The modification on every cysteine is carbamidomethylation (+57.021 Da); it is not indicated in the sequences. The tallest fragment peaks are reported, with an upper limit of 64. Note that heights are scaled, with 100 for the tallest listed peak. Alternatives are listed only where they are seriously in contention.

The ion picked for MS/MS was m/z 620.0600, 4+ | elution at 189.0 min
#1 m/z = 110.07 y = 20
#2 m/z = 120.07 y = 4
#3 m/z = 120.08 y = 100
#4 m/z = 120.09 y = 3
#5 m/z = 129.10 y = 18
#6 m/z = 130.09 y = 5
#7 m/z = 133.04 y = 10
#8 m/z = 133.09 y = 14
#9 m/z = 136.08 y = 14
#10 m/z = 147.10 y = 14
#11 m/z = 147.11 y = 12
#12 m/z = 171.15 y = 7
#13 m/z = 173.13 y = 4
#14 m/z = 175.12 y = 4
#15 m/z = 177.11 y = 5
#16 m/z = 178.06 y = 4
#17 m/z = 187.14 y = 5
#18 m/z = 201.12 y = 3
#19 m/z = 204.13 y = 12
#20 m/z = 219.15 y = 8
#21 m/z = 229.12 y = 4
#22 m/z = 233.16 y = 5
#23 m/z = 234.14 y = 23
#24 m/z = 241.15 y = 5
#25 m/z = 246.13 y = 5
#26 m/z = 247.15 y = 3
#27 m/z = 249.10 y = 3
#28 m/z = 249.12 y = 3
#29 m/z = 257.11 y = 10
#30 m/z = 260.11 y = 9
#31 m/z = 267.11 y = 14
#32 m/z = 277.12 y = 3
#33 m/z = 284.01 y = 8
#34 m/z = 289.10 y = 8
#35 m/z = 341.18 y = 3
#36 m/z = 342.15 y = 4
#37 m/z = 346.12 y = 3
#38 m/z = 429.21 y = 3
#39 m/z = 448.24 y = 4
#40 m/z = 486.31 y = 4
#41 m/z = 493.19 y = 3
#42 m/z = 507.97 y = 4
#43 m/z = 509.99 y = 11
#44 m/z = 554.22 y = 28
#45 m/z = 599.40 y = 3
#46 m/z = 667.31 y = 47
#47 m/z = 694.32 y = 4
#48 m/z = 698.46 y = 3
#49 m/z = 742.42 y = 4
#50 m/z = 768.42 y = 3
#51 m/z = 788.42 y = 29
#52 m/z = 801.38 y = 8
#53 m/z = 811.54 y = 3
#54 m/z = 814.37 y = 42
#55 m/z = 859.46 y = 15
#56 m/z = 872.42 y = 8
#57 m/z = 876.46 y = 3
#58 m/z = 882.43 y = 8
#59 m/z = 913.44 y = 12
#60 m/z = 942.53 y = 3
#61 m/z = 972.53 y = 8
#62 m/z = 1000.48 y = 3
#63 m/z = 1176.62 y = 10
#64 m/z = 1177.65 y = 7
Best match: HESAEIFVVCQGFLAPDKVDSK selected as M+1 (confidence 85%)
Formula: C110H170N28O35S
Theoretical neutral mass: 2475.2104 Da
Bonds covered: 12 of 21
From protein: pre-rRNA 2'-O-ribose RNA methyltransferase FTSJ3 (FTSJ3, Q8IY81)
Protein positions: 188-209
Species: Homo sapiens
Observed mass: 2476.211 Da (M+1 peak)
Residues the ladder does not order: H1-E2, S3-E5, V9-Q11, G12-F13, P16-K18, V19-D20
Ion assignments: 110.07 (imm(H)); 120.08 (imm(F)); 129.10 (y1-H2O); 130.09 (y1-NH3); 133.04 (imm(C(cam))); 147.11 (y1); 219.15 (int(FV-CO)); 234.14 (y2); 247.15 (int(FV)); 249.10 (b2-H2O); 260.11 (int(VC)); 267.11 (b2); 289.10 (int(CQ)); 341.18 (int(PDK)); 346.12 (int(CQG)); 448.24 (y4); 493.19 (int(CQGF)); 554.22 (b5); 667.31 (b6); 788.42 (y7); 814.37 (b7); 859.46 (y8); 913.44 (b8); 972.53 (y9); 1176.62 (y11)

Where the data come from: Species: Homo sapiens. Sample conditions: strain: HEK293T; material: cells; method: Q Exactive, data-dependent MS/MS. Digestion of the proteins employed trypsin. Ion dissociation was performed by HCD.